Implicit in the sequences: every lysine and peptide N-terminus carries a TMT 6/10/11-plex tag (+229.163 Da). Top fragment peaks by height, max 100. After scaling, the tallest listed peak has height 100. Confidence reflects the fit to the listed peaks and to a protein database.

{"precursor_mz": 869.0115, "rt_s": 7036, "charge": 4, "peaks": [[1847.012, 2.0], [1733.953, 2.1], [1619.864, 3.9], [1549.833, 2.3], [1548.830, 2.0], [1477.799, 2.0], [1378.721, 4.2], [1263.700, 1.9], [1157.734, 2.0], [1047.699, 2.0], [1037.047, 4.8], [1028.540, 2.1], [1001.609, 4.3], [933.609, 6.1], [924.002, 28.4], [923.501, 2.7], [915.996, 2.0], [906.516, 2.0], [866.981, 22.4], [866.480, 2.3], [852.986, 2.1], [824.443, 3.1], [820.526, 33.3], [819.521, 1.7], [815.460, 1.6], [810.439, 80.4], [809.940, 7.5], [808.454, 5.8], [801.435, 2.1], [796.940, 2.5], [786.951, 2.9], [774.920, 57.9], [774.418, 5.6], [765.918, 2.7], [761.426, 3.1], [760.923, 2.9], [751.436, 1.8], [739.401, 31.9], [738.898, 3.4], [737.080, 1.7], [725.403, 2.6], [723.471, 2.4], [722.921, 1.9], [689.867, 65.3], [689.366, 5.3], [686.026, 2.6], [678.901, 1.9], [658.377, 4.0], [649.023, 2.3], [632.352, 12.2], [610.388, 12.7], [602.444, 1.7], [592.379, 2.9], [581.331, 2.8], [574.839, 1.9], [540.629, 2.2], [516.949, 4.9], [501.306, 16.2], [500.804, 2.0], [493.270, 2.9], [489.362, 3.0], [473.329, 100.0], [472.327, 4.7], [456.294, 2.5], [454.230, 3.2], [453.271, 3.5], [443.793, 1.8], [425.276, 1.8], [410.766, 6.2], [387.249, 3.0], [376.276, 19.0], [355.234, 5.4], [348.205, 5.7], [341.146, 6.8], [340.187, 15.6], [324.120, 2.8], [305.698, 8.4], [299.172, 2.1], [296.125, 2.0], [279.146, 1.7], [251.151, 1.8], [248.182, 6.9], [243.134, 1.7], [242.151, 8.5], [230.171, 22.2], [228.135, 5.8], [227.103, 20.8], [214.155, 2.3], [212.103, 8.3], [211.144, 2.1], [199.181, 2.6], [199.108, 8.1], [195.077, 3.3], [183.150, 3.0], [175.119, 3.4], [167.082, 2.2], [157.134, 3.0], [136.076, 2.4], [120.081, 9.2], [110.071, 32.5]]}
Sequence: GKEIDFDDVAAINPELLQLLPLHPK
Conf.: 0.99
Modified residues: only the fixed ones | Chemical formula: C152[13C]12H265N34[15N]3O44 | Calculated mass: 3471.9950 Da | Mass error: +6.3 ppm | Matched intensity: 84% | Bonds covered: 18 of 24 | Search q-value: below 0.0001 | Source protein: Kinesin-like protein KIF2C (KIF2C, Q99661) | Location: 53-77 | Protein's organism: Homo sapiens | Measured neutral mass: 3472.017 Da
Ion assignments: 110.071: imm H; 120.081: imm F; 183.150: int LP-CO; 199.108: int PE-CO; 211.144: int LP; 212.103: int NP; 214.155: int LQ-CO; 227.103: int PE; 228.135: int IN; 230.171: cleaved tag; 242.151: int LQ; 243.134: int EI; 251.151: int LH; 299.172: int AIN; 305.698: y3++; 340.187: int PEL; 341.146: int NPE; 348.205: int PLH; 355.234: int LLQ; 376.276: y1; 387.249: b3++; 410.766: y5++; 443.793: b4++; 453.271: int PELL; 454.230: int INPE; 473.329: y2; 501.306: b5++; 574.839: b6++; 581.331: int PELLQ; 592.379: y3-H2O; 610.388: y3; 632.352: b7++; 689.867: b8++; 723.471: y4; 739.401: b9++; 765.918: b10-H2O++; 774.920: b10++; 801.435: b11-H2O++; 810.439: b11++; 820.526: y5; 866.981: b12++; 924.002: b13++; 933.609: y6; 1001.609: b5; 1028.540: b15-NH3++; 1037.047: b15++; 1157.734: y8-NH3; 1263.700: b7; 1378.721: b8; 1477.799: b9; 1548.830: b10; 1549.833: b10 isotope; 1619.864: b11; 1847.012: b13

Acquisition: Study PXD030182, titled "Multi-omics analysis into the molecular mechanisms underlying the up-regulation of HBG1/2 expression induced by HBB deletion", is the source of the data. In terms of species, the sample is from Homo sapiens. Experimental condition: strain: HUDEP2; material: cells; mixed conditions: wild type and HBB knockout. enzyme=trypsin. Instrument and fragmentation method: LTQ Orbitrap, HCD.